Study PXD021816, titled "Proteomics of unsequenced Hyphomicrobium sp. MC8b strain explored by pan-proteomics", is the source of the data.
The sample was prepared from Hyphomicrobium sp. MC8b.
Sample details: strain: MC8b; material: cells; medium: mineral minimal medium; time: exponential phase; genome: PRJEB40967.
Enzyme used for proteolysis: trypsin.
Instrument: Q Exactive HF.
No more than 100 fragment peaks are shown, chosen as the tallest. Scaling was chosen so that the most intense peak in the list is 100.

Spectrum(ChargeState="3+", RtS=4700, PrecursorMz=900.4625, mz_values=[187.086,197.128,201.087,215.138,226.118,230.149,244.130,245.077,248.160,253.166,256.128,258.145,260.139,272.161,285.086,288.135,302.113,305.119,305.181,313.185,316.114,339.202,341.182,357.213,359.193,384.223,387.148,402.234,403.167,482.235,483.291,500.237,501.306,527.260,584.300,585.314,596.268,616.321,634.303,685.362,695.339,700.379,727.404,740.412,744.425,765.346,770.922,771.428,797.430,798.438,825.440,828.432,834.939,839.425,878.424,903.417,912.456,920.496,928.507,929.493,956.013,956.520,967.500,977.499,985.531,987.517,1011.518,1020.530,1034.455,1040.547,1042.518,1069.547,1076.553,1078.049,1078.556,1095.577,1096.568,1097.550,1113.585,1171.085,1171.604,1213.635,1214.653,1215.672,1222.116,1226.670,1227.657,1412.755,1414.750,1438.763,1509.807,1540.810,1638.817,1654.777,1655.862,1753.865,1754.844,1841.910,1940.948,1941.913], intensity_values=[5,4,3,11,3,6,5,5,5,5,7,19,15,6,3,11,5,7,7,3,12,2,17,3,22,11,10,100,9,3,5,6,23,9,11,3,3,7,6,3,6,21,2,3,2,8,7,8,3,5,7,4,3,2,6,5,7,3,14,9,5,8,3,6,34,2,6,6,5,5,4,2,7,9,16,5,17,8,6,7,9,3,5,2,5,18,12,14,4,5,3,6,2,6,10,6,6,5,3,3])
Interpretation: SGITWDEASLDKWLQGPAKDVPGTK
Assignment confidence: almost certain
Other possibilities: n/a
Mods: none | Elemental formula: C121H187N31O39 | Theoretical neutral mass: 2698.3602 Da | Intensity explained: 42% | Cleavages seen: 12 of 24 | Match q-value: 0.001 | Source protein: Cytochrome c (SAMN04488557_3871, A0A1I7NVY4) | Position in protein: 71-95 | Stretches of unproven order: S1-I3, S9-A18, T24-K25
Ion assignments: {"y2": 248.160, "y3": 305.181, "y4": 402.234, "y5": 501.306, "y6": 616.321, "y7": 744.425, "y17(2+)": 920.496, "y18(2+)": 956.013, "y19(2+)": 1020.530, "y20(2+)": 1078.049, "y21(2+)": 1171.085, "b3": 258.145, "b4": 359.193, "b19(2+)": 1042.518, "y4-18": 384.223, "y5-18": 483.291, "y7-17": 727.404, "y8-17": 798.438, "y19-18(2+)": 1011.518, "y20-17(2+)": 1069.547, "b4-18": 341.182, "b5-18": 527.260, "a3": 230.149, "internal GPA": 226.118, "internal PGT": 256.128, "internal GIT": 272.161, "internal DEA": 316.114, "internal LDK": 357.213, "y18(2+) isotope": 956.520, "y20(2+) isotope": 1078.556}